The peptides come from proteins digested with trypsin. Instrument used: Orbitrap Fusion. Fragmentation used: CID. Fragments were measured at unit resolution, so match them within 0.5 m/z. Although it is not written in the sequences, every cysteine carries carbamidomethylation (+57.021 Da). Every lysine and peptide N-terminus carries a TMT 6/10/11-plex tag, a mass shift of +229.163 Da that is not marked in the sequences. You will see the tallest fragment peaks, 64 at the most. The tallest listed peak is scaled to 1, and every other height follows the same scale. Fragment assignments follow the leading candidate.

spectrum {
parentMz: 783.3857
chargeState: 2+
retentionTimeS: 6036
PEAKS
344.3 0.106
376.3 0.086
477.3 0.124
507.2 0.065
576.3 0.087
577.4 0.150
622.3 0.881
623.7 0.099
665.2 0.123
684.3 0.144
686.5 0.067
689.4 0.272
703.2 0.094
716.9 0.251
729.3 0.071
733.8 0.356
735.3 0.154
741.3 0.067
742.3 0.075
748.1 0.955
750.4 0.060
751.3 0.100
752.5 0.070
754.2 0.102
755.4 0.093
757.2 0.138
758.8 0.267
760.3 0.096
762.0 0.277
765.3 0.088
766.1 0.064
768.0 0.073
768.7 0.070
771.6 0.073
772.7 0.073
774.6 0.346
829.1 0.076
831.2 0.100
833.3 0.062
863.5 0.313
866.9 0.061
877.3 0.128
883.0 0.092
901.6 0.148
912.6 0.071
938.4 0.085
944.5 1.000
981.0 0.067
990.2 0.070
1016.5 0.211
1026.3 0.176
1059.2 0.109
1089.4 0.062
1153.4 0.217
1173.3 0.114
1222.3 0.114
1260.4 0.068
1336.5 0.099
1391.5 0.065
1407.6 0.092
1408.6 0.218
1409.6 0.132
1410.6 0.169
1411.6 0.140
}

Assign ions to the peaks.
y5 = 703.2, y7 +IQ = 944.5, b1 +N = 344.3, b2 +Y = 507.2, b3 +D = 622.3, b4 +I = 735.3, b5 +Q = 863.5, parent-H2O²⁺ = 774.6

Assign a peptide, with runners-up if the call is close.
NYDIQYFSMR (confidence 0.99)

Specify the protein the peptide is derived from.
Arginase-2, mitochondrial (ARG2, P78540), residues 211 to 220.

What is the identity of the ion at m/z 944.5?
The peak at m/z 944.5 is y7: the last 7 residues (IQYFSMR), charge 1+.

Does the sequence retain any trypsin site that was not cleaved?
No site was missed.

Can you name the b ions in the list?
b1, b2, b3, b4 and b5.